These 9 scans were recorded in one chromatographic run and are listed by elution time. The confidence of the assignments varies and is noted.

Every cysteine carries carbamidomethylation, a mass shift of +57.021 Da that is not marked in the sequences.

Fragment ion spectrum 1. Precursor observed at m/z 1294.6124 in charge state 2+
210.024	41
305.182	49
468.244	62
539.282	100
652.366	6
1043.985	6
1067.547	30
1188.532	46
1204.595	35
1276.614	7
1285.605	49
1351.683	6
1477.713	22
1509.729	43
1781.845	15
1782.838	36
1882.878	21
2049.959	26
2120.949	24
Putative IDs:
* VICQ[Deamidated]GFTGSQGTFHSEQAIAYGTK [0.55]
* VICQGFTGSQGTFHSEQAIAYGTK via the M+1 peak [0.40]
Annotated peaks, assuming the first:
305.18	y3
468.24	y4
539.28	y5
652.37	y6
1043.99	y20++
1067.55	y10
1188.53	y22++
1204.60	y11
1285.61	parent-H2O++
1351.68	y12
1509.73	y14
1781.85	y17
1882.88	y18
2049.96	b19
2120.95	b20

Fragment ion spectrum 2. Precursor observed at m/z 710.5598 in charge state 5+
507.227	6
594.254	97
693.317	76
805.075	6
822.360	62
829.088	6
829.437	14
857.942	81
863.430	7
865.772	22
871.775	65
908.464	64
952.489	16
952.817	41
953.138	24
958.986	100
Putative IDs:
* VPVHFINEEAPVKKGGEISHVESEIEVSCEAK via the M+1 peak [0.55]
Annotated peaks:
507.23	y4
594.25	y5
693.32	y6
822.36	y7
871.78	b24+++
952.49	b26+++
952.82	b26+++ isotope

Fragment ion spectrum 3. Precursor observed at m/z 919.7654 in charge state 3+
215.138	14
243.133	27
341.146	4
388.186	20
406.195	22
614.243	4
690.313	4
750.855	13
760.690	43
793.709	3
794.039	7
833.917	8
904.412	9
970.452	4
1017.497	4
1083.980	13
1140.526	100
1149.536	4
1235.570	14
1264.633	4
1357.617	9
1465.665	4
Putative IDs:
* ELYAPGADSGEPIVHAEGEECGLVTR via the M+1 peak [0.90]
Calculated mass: 2755.2759 Da
Residues whose order the peaks leave open: E1-L2, P5-D8, G10-E11, P12-V14, H15-A16, E17-R26
Annotated peaks:
215.14	a2
243.13	b2
341.15	internal PGAD
388.19	b3-H2O
406.20	b3
833.92	y15++
904.41	b9
970.45	y18++
1140.53	y22++
1149.54	y10
1357.62	y12

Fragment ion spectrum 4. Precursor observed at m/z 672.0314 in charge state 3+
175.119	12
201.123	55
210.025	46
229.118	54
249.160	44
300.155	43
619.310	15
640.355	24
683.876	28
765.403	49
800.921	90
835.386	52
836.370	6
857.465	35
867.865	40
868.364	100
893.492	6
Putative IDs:
* DLALAYSPGVAEPVREIGR via the M+1 peak [0.90]
Calculated mass: 2012.0691 Da
Residues whose order the peaks leave open: D1-L2, P8-G18
Annotated peaks:
175.12	y1
201.12	a2
229.12	b2
300.16	b3
640.36	y12++
683.88	y13++
765.40	y14++
800.92	y15++
857.47	y16++

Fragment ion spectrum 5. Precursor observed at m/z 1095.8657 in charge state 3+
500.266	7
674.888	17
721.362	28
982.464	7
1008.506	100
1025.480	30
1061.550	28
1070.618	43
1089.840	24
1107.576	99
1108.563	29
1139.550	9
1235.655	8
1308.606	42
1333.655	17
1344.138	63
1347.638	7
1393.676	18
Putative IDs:
* VLESAVANAEHN[Deamidated]EGADVDDLKVSTVFVNEGR [0.45]
* VLESAVAN[Deamidated]AEHNEGADVDDLKVSTVFVNEGR [0.35]
Annotated peaks, assuming the first:
500.27	b5
674.89	y12++
721.36	y6
1008.51	y9
1107.58	y10
1139.55	b22++
1235.66	y11
1308.61	y24++
1344.14	y25++
1347.64	b13-H2O
1393.68	y26++

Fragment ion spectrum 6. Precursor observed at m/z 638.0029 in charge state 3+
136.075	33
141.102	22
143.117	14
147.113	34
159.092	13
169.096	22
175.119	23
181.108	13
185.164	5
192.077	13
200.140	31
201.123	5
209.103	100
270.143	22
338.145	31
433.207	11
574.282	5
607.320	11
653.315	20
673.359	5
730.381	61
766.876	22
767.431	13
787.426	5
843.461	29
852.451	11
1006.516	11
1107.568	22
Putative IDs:
* AHELGVMEVAHYLWKK via the M+1 peak [0.80]
Annotated peaks:
136.08	imm Y
147.11	y1
159.09	imm W
181.11	a2
209.10	b2
338.15	b3
607.32	b6
787.43	y13++

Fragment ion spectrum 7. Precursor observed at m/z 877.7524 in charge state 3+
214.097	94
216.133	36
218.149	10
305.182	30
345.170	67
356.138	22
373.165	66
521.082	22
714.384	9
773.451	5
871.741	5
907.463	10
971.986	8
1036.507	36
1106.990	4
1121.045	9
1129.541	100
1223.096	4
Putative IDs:
* WWWEESTQKECGLHAGNLISKA via the M+1 peak [0.65]
* WWWEESTQKECGLHAGNLITKG via the M+1 peak [0.25]
Annotated peaks, assuming the first:
216.13	internal SK
218.15	y2
305.18	y3
345.17	a2
373.17	b2
773.45	y8
871.74	parent-NH3+++
907.46	y17++
971.99	y18++
1036.51	y19++
1106.99	b18++
1121.05	y20-NH3++
1129.54	y20++

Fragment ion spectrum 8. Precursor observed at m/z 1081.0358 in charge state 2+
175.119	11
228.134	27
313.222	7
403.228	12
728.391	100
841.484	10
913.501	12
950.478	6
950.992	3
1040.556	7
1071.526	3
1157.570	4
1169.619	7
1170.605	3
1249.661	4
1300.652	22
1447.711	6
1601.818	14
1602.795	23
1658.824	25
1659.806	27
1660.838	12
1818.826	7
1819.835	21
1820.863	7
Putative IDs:
* VGAICGPGFMEQALPIDVER via the M+2 peak [0.99]
Calculated mass: 2158.0551 Da
Residues whose order the peaks leave open: V1-A3, P7-G8, Q12-A13, P15-D17, V18-E19
Annotated peaks:
175.12	y1
228.13	b3
403.23	y3
728.39	y6
841.48	y7
1040.56	y9
1071.53	parent-NH3++
1169.62	y10
1300.65	y11
1447.71	y12
1601.82	y14
1658.82	y15
1818.83	y16
1819.84	y16 isotope

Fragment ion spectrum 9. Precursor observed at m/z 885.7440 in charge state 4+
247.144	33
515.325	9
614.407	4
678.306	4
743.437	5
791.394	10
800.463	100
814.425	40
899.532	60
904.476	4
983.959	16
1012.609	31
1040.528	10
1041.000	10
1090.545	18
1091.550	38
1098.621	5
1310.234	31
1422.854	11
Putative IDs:
* VFTGTLADLPDLVAQHEVHAPTLVIVGEVVQLR via the M+3 peak [0.90]
Calculated mass: 3535.9403 Da
Residues whose order the peaks leave open: V1-F2, T3-L9, P10-E17, V18-A20, P21-V24, V30-R33
Annotated peaks:
247.14	b2
515.33	y4
614.41	y5
743.44	y6
800.46	y7
899.53	y8
904.48	b17++
1012.61	y9
1310.23	y24++
1422.85	y13

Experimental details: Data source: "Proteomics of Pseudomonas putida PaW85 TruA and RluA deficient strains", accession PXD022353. Sample: Pseudomonas putida KT2440. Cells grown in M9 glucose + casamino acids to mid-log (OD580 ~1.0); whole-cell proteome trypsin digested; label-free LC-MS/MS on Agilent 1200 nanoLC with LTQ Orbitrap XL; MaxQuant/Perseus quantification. Experimental condition: strain: PaW85 (KT2440 isogenic); material: whole cells; genotype: truA deletion; medium: M9 glucose + casamino acids; time: mid-log phase. Proteins were proteolysed with trypsin. The peptides were measured on LTQ Orbitrap XL.